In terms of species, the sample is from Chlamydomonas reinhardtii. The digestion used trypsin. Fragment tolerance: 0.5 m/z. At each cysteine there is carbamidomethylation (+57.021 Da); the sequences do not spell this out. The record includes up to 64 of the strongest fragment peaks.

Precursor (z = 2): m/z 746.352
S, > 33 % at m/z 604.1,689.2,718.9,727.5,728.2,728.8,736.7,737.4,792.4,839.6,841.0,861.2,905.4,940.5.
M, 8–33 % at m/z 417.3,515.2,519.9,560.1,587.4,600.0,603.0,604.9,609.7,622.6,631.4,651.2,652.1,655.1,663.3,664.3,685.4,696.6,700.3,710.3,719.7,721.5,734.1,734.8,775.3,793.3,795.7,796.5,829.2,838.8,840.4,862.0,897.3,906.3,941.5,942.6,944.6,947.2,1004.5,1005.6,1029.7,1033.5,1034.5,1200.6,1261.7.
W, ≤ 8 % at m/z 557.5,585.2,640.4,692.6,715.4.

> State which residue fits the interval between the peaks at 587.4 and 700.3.
Measured gap 112.9 versus residue mass 113.1: a match to leucine or isoleucine (L/I).

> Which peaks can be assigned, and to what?
mz,ion
417.3,y3
587.4,b5
631.4,y10++
663.3,y5
664.3,y5 M+1
700.3,b6
737.4,precursor-H2O++
775.3,y6-NH3
792.4,y6
793.3,y6 M+1
905.4,y7
906.3,y7 M+1
1004.5,y8
1005.6,y8 M+1
1261.7,y10

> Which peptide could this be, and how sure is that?
- VMEQVIEDMNQR (99%)